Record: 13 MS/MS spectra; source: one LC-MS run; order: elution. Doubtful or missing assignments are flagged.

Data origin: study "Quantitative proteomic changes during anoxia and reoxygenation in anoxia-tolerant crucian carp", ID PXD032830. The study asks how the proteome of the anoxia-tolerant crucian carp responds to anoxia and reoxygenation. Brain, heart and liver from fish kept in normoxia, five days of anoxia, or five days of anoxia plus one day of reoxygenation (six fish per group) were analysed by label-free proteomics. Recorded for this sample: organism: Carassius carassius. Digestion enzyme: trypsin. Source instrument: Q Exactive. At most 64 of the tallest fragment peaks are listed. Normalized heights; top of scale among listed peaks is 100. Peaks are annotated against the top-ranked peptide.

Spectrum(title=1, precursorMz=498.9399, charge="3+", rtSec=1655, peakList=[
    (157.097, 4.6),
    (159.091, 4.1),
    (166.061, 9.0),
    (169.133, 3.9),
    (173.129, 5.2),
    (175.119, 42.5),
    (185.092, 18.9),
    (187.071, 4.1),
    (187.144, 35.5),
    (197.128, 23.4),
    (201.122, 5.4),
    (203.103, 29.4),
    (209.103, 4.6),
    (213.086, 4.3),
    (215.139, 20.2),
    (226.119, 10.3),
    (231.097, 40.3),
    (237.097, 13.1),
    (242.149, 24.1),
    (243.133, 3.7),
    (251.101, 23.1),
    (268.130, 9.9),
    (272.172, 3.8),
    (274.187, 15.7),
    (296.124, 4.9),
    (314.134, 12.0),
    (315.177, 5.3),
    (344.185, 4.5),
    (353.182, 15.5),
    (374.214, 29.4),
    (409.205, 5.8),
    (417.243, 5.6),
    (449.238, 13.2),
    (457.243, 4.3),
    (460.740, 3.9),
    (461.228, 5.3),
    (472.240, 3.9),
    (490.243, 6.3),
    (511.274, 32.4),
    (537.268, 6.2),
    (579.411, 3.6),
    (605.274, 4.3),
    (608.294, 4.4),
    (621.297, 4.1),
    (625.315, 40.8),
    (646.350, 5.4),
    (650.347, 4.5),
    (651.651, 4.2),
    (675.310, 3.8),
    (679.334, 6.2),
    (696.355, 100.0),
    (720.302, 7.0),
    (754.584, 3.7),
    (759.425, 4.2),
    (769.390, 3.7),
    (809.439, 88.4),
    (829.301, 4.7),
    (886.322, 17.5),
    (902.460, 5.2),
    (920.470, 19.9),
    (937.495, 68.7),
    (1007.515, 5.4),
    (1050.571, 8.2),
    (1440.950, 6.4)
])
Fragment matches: {"y7": 696.355, "y8": 809.439, "y9": 937.495, "y1": 175.119, "y6": 625.315, "internal-TE": 231.097, "a2": 187.144, "y5": 511.274, "internal-TT": 203.103, "y4": 374.214, "internal-IQ": 242.149, "b2-H2O": 197.128, "b2": 215.139, "y9-NH3": 920.470, "internal-TT-H2O": 185.092, "y10": 1050.571, "y7-NH3": 679.334, "y6-NH3": 608.294, "internal-TE-H2O": 213.086, "internal-TEIQ": 472.240, "y9-NH3++": 460.740, "internal-EI": 243.133}
Peptide call: ITTEIQLANHGAAR - 0.99
Monoisotopic mass: 1493.7950 Da
Cleavages seen: 9 of 13
Order not fixed by the main ion series: I1-T2, T3-E4, G11-A13

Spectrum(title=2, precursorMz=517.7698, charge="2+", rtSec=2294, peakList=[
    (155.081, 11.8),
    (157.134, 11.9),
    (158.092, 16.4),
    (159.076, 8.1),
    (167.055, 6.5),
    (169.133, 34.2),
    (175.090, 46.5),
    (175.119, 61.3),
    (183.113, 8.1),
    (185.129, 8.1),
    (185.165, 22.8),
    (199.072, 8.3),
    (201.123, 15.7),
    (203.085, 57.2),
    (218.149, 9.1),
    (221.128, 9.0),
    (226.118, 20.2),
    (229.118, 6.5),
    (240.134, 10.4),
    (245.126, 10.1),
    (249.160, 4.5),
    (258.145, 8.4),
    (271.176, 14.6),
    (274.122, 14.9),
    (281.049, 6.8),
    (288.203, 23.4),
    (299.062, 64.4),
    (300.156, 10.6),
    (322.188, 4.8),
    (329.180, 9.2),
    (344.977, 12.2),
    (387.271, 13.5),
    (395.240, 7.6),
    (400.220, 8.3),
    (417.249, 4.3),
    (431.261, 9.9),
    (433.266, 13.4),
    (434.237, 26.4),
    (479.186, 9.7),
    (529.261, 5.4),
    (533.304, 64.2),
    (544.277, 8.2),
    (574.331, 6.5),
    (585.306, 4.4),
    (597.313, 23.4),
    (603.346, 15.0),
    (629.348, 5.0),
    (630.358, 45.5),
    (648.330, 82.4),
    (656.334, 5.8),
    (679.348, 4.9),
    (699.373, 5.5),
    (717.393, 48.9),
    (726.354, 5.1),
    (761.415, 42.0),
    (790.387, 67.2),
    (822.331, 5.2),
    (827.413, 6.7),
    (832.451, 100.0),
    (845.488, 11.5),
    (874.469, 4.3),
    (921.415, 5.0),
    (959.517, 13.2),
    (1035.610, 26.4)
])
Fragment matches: {"y8": 832.451, "y6": 648.330, "y5": 533.304, "y1": 175.119, "b2": 203.085, "a2": 175.090, "y7": 761.415, "y4": 434.237, "y1-NH3": 158.092, "internal-LD-CO": 201.123, "b3": 274.122, "internal-AL-CO": 157.134, "internal-ALD": 300.156, "y2-NH3": 245.126, "internal-AL": 185.129, "internal-LD": 229.118}
Peptide call: AMALDVATSR - 0.99
Monoisotopic mass: 1033.5226 Da
Cleavages seen: 6 of 9
Order not fixed by the main ion series: A1-M2, A7-S9

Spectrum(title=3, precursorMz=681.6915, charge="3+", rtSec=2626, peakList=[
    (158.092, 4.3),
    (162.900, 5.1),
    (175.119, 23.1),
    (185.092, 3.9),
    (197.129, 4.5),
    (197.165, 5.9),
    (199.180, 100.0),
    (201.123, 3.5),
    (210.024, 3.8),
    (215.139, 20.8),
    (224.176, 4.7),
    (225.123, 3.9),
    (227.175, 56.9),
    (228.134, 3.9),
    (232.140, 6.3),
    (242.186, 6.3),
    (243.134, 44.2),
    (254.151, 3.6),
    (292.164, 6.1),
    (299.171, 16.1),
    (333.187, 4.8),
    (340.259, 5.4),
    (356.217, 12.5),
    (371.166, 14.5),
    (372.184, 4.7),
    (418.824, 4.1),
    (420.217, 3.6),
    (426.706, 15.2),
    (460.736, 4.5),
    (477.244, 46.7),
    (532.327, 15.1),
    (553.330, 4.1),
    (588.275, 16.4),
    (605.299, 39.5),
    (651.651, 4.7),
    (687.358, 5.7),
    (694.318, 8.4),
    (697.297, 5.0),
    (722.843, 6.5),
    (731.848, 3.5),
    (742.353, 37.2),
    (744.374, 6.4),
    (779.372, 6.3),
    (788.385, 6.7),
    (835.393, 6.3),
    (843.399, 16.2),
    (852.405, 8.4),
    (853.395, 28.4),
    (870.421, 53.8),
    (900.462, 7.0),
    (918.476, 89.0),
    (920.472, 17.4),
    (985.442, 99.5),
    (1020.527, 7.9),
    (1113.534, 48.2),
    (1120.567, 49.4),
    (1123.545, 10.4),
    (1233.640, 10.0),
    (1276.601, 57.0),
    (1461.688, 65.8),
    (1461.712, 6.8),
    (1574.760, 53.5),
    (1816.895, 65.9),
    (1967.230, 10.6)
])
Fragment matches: {"a2": 199.180, "y9": 985.442, "y16": 1816.895, "y13": 1461.688, "y11": 1276.601, "b2": 227.175, "y8": 870.421, "y14": 1574.760, "y10": 1113.534, "y5": 477.244, "internal-LE": 243.134, "y6": 605.299, "y7": 742.353, "y8-NH3": 853.395, "y1": 175.119, "internal-LE-CO": 215.139, "y6-NH3": 588.275, "y15-H2O++": 843.399, "internal-LGQ": 299.171, "y8-H2O++": 426.706, "internal-ILE": 356.217, "y12-NH3++": 694.318, "y15++": 852.405, "y14-NH3++": 779.372, "y2": 232.140, "internal-YK": 292.164, "b3": 340.259, "y3": 333.187, "internal-KDQ": 372.184, "y1-NH3": 158.092, "internal-LE-H2O": 225.123, "y4": 420.217}
Peptide call: LILELGQYKDQHQGSTGR - 0.99
Monoisotopic mass: 2042.0545 Da
Cleavages seen: 15 of 17
Order not fixed by the main ion series: G6-Q7

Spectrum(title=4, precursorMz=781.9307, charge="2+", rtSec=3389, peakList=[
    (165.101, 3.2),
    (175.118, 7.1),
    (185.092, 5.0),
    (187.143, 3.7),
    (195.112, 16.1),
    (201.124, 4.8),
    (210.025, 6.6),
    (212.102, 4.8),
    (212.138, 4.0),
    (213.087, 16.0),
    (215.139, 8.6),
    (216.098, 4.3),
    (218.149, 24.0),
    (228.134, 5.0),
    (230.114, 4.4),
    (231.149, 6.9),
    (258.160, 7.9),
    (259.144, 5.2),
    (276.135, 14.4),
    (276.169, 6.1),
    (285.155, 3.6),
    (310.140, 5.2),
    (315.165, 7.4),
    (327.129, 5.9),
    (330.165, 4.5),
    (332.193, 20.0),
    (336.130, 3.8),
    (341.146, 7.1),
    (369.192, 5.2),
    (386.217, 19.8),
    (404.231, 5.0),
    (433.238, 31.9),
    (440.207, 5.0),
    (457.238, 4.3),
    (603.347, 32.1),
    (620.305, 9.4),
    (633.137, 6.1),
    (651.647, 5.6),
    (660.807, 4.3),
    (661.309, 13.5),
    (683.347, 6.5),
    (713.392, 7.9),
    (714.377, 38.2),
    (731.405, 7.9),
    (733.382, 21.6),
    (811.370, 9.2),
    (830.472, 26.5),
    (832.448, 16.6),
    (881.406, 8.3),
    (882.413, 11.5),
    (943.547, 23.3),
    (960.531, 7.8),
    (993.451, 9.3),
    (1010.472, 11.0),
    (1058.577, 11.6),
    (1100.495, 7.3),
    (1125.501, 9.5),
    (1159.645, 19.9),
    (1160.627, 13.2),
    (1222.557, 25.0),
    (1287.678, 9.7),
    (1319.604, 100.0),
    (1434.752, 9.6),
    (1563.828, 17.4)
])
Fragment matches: {"y7-NH3": 714.377, "y6": 603.347, "y4": 433.238, "y8": 830.472, "y2": 218.149, "y9": 943.547, "b6": 733.382, "y3": 332.193, "y11": 1159.645, "b3-H2O": 386.217, "b7": 832.448, "internal-FQ": 276.135, "y10": 1058.577, "y12": 1287.678, "y13": 1434.752, "b5": 620.305, "internal-LT": 215.139, "y7-H2O": 713.392, "y7": 731.405, "b2-H2O": 258.160, "b8": 960.531, "y3-NH3": 315.165, "b2": 276.169, "b2-NH3": 259.144, "b3": 404.231, "internal-VQ": 228.134, "internal-QT-H2O": 212.102, "y2-NH3": 201.124, "internal-TDI": 330.165, "internal-QT": 230.114, "internal-TN": 216.098, "internal-LT-CO": 187.143, "internal-VQG": 285.155}
Peptide call: KFQTDIVQGLTNAK - 0.99
Monoisotopic mass: 1561.8464 Da
Cleavages seen: 11 of 13
Order not fixed by the main ion series: G9-L10, A13-K14
Likely interfering peptide: ELPPDQAEYC(cam)IAR/2 at m/z 781.37, with y1 175.118, y6 811.370, y7 882.413, y8 1010.472, y9 1125.501, y10 1222.557, y11 1319.604

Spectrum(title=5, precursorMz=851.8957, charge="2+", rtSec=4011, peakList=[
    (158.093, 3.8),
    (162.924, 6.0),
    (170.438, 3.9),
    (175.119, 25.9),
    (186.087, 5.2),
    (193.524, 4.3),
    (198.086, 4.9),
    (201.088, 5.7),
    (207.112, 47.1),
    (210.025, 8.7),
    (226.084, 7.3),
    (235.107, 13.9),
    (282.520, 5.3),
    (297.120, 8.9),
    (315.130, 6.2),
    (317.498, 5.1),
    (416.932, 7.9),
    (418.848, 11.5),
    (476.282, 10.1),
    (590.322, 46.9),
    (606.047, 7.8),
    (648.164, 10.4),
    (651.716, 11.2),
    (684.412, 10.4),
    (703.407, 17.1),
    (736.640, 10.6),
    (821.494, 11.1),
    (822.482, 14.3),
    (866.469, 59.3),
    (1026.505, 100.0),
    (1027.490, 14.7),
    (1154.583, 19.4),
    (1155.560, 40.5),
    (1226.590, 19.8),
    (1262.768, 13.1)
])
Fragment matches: {"y8": 1026.505, "a2": 207.112, "y5": 590.322, "y1": 175.119, "y6": 703.407, "b2": 235.107, "y4": 476.282, "internal-AEN-H2O": 297.120, "internal-AEN": 315.130, "internal-AE": 201.088, "internal-NA": 186.087, "y1-NH3": 158.093}
Peptide call: YAENAQYC(cam)INSTLR - 0.98
Monoisotopic mass: 1701.7781 Da
Cleavages seen: 6 of 13
Order not fixed by the main ion series: Y1-A2, E3-Q6, Y7-C8, S11-L13

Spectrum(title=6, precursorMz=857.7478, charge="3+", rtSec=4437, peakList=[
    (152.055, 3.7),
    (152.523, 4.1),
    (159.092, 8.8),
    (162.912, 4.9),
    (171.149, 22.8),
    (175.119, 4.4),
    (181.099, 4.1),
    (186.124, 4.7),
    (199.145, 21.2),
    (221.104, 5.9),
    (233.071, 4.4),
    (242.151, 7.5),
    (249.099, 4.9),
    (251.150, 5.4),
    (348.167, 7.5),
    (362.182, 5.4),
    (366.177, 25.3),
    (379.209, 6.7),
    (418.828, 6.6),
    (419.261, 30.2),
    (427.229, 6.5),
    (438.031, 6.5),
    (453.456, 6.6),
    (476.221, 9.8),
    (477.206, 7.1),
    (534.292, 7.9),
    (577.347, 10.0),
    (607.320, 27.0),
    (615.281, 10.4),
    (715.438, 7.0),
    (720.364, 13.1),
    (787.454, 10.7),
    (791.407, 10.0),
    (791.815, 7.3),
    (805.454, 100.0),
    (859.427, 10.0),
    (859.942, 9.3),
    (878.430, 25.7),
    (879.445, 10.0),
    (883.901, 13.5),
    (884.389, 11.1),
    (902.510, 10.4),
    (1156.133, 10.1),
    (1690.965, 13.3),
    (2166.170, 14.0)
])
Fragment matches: {"b7": 805.454, "y4": 419.261, "y8": 878.430, "internal-HLD": 366.177, "a2": 171.149, "b2": 199.145, "y16++": 883.901, "y6": 720.364, "b7-H2O": 787.454, "b8": 902.510, "internal-PPFGTD": 615.281, "b5": 577.347, "y7": 791.407, "immonium W": 159.092, "y5": 534.292, "internal-LQ": 242.151, "internal-LQH": 379.209, "internal-HL": 251.150, "internal-GK": 186.124}
Peptide call: VVLQHLDPPFGTDNC(cam)SAWDSGKK - 0.90
Monoisotopic mass: 2570.2224 Da
Cleavages seen: 9 of 22
Order not fixed by the main ion series: L3-H5, L6-D7, P9-C15, S20-K23

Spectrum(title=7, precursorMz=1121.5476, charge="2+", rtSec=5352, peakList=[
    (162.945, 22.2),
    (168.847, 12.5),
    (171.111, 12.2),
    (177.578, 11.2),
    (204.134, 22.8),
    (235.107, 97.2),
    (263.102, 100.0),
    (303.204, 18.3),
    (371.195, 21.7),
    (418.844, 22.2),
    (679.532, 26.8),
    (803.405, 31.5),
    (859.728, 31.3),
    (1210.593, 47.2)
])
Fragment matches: {"b2": 263.102, "a2": 235.107, "y11": 1210.593, "y2": 204.134, "internal-AGLE": 371.195, "y3": 303.204, "internal-VA": 171.111}
Peptide call: DFVAGLEAQTYDDKVGETVGK - 0.90
Monoisotopic mass: 2241.0801 Da
Cleavages seen: 4 of 20
Order not fixed by the main ion series: D1-F2, V3-T10, Y11-T18, G20-K21

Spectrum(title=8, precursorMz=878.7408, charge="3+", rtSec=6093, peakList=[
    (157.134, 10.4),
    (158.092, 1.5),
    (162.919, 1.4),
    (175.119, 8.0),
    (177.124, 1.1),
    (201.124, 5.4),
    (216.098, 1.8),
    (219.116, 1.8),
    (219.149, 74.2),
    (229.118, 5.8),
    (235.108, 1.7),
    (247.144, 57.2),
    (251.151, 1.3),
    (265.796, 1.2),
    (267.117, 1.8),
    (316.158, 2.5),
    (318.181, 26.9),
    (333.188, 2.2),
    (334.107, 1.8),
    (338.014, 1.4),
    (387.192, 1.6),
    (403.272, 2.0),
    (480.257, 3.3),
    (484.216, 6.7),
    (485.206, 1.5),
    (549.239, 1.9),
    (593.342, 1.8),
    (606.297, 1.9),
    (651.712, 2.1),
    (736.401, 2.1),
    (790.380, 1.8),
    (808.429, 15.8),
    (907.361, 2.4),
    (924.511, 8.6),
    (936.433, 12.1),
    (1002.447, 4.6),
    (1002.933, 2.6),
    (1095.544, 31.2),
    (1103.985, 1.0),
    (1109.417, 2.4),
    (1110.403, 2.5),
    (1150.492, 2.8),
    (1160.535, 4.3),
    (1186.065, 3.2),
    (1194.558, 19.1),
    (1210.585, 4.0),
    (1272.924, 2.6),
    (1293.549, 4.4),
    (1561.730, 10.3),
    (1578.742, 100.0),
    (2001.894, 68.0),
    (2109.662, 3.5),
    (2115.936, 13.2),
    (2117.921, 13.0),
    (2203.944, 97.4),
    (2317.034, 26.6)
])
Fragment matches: {"y14": 1578.742, "y19": 2203.944, "a2": 219.149, "y17": 2001.894, "b2": 247.144, "y10": 1095.544, "b3": 318.181, "y20": 2317.034, "y7": 808.429, "y14-NH3": 1561.730, "y1": 175.119, "internal-PRDD": 484.216, "internal-IS": 201.124, "y11": 1210.585, "y4": 480.257, "y3-NH3": 316.158, "y3": 333.188, "y5": 593.342, "internal-SDM": 334.107, "internal-SQ": 216.098, "y1-NH3": 158.092}
Peptide call: FVAISDMYEPRDDGTESQIFASR - 0.99
Monoisotopic mass: 2633.2068 Da
Cleavages seen: 12 of 22
Order not fixed by the main ion series: F1-V2, S5-D6, M7-E9, P10-D12, G14-E16, S17-Q18, A21-S22

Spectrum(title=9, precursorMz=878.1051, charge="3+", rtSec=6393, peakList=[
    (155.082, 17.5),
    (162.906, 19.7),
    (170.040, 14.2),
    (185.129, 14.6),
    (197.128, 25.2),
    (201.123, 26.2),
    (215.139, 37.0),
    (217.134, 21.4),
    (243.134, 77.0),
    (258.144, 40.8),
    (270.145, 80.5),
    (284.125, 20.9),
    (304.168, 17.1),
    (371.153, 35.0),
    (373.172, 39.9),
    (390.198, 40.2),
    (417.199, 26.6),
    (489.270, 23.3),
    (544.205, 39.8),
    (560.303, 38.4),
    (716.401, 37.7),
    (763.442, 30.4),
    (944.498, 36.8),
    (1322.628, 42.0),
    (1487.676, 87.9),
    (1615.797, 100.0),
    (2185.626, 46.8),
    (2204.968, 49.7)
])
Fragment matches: {"y15": 1615.797, "y14": 1487.676, "b3-H2O": 270.145, "internal-IE": 243.134, "y2-H2O": 258.144, "y3": 390.198, "y3-NH3": 373.172, "internal-PGEME": 544.205, "y5": 560.303, "internal-IE-CO": 215.139, "y9": 944.498, "b4": 417.199, "internal-SI": 201.123, "y4": 489.270, "internal-PGE": 284.125, "internal-PG": 155.082, "internal-AL": 185.129}
Peptide call: SSIELDTATVKPGEMEALEAAVNEK - 0.90
Monoisotopic mass: 2631.2949 Da
Cleavages seen: 7 of 24
Order not fixed by the main ion series: S1-E4, L5-V10, P12-E16, A17-A20, N23-K25

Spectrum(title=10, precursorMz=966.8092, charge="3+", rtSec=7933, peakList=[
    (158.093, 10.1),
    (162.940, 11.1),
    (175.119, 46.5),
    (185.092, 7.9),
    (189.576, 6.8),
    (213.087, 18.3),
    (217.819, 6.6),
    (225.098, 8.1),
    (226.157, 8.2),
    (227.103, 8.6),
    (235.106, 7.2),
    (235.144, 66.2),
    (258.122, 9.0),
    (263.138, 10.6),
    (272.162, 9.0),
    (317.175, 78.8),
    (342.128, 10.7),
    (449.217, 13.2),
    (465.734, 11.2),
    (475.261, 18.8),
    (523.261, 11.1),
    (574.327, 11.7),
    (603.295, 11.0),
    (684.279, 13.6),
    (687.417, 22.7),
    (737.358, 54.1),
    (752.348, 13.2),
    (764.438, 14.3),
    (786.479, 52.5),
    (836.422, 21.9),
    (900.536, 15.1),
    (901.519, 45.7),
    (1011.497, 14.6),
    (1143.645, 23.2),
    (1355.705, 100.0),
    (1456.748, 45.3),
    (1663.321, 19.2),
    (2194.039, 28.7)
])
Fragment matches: {"y12": 1355.705, "a2": 235.144, "y7": 786.479, "y1": 175.119, "y8": 901.519, "y13": 1456.748, "y10": 1143.645, "y6": 687.417, "y4": 475.261, "internal-PD": 213.087, "b3": 449.217, "y5": 574.327, "internal-PDE": 342.128, "b2": 263.138, "y1-NH3": 158.093, "internal-GIT": 272.162, "internal-WA": 258.122, "internal-PD-CO": 185.092, "internal-FS": 235.106}
Peptide call: YVWASSEGGTFSGITPDEIDVIVGKDR - 0.90
Monoisotopic mass: 2897.4083 Da
Cleavages seen: 11 of 26
Order not fixed by the main ion series: Y1-V2, A4-I14, P16-D17, E18-I19, G24-D26

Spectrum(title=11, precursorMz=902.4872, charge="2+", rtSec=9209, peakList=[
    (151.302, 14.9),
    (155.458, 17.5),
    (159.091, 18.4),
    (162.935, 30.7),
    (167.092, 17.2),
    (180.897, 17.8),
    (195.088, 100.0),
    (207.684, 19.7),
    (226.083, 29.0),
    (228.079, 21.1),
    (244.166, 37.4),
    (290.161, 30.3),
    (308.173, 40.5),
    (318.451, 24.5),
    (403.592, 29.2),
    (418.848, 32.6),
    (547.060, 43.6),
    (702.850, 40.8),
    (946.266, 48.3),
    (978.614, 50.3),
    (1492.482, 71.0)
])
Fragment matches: {"b2": 195.088, "b3": 308.173, "y2": 244.166, "b3-H2O": 290.161, "a2": 167.092}
Peptide call: HGIFPEELFTLLYPK - 0.60

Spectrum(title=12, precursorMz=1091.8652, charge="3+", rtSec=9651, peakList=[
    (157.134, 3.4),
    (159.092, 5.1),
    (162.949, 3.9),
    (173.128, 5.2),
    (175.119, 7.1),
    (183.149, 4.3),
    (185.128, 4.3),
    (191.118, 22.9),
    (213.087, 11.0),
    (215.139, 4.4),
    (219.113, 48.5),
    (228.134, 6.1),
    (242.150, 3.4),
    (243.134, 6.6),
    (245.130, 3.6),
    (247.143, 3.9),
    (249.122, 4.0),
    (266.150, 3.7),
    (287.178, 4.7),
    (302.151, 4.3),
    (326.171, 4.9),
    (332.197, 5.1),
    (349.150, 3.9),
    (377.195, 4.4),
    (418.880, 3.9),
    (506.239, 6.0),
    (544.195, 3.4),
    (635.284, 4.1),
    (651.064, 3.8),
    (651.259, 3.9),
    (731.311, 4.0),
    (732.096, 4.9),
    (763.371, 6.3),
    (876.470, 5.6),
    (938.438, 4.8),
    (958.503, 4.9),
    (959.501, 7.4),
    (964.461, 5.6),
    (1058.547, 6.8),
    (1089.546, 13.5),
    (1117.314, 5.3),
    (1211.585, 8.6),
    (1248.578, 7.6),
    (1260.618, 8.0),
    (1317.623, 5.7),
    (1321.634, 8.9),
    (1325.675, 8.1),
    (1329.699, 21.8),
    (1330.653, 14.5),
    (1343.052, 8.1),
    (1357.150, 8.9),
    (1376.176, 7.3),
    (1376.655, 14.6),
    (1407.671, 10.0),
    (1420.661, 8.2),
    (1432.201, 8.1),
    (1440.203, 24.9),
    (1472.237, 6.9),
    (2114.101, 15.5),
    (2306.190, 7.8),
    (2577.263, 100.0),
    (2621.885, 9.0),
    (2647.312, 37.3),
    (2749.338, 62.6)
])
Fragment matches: {"y22-CH4SO": 2577.263, "y24-CH4SO": 2749.338, "b2": 219.113, "b25-H2O++": 1440.203, "a2": 191.118, "y18-CH4SO": 2114.101, "y11-NH3": 1376.655, "y18++": 1089.546, "y8-CH4SO": 959.501, "b24-NH3++": 1376.176, "y1": 175.119, "y6": 763.371, "y4": 506.239, "y7": 876.470, "b3": 332.197, "y3": 377.195, "y5": 635.284, "internal-GYQ": 349.150}
Peptide call: FAIETAGYQDTVARLEDEIQM(ox)LKEEMAR - 0.90
Monoisotopic mass: 3272.5693 Da
Cleavages seen: 9 of 27
Order not fixed by the main ion series: F1-A2, E4-D10, T11-M21, M26-A27

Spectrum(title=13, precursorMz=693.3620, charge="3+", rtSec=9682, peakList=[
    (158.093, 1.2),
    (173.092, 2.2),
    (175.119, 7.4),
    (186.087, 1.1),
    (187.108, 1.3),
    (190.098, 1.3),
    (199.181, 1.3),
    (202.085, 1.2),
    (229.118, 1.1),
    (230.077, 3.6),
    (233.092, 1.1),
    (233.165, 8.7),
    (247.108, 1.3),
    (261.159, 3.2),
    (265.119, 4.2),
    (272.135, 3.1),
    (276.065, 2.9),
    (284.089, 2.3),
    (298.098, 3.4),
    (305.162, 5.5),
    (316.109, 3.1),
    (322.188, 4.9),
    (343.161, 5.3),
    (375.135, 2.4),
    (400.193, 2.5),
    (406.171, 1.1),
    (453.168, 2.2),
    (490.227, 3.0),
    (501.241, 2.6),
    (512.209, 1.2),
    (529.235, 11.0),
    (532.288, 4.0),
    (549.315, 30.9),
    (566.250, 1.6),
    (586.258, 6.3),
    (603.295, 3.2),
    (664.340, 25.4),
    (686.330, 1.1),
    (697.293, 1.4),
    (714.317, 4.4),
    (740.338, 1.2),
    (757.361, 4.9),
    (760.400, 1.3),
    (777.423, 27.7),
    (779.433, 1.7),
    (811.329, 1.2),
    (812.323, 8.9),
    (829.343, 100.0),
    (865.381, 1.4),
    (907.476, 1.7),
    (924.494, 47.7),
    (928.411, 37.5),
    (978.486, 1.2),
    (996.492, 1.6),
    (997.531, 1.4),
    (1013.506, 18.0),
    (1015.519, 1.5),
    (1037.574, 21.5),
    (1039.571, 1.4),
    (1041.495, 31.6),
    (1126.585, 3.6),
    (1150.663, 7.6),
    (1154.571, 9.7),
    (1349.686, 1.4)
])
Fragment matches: {"b8": 924.494, "y7": 928.411, "y8": 1041.495, "b7": 777.423, "b6": 664.340, "b9": 1037.574, "y9": 1154.571, "internal-LF-CO": 233.165, "b10": 1150.663, "y1": 175.119, "internal-LF": 261.159, "b8-NH3": 907.476, "y5-H2O": 697.293, "b7-NH3": 760.400, "y1-NH3": 158.093}
Peptide call: INHPTTLFLLRGNHEC(cam)R - 0.90
Monoisotopic mass: 2077.0640 Da
Cleavages seen: 6 of 16
Order not fixed by the main ion series: I1-T6, R11-C16